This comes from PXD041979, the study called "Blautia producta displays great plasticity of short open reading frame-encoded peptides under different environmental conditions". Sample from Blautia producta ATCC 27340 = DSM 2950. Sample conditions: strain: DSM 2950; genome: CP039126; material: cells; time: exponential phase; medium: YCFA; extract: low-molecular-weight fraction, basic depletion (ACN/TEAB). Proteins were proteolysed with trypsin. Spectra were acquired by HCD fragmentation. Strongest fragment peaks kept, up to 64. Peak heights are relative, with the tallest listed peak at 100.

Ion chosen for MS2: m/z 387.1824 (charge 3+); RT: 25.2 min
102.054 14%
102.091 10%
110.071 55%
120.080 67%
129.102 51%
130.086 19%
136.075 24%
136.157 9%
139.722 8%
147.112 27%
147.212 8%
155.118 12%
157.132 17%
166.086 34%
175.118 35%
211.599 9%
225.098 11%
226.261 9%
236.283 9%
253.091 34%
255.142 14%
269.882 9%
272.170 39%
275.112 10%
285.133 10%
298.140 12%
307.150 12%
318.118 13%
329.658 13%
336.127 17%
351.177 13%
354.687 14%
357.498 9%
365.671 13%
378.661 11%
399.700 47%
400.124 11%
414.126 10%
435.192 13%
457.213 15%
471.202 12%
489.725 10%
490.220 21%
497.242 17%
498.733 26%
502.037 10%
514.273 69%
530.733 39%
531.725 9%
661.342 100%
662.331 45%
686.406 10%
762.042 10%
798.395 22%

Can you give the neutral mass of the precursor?
1158.525 Da, where the mass equals 3 times (m/z − 1.00728).

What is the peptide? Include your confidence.
1. VM[Oxidation]DHFQNPR, 99%

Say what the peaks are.
immonium H (110.071); immonium F (120.080); y1 (175.118); int(DH-CO) (225.098); int(DH) (253.091); y2-NH3 (255.142); y2 (272.170); int(HF) (285.133); b3-CH4SO (298.140); b6-H2O++ (378.661); y6++ (399.700); int(M[Oxidation]DH) (400.124); y7++ (457.213); y4-NH3 (497.242); y8-CH4SO++ (498.733); y4 (514.273); y8++ (530.733); y5 (661.342); y6 (798.395)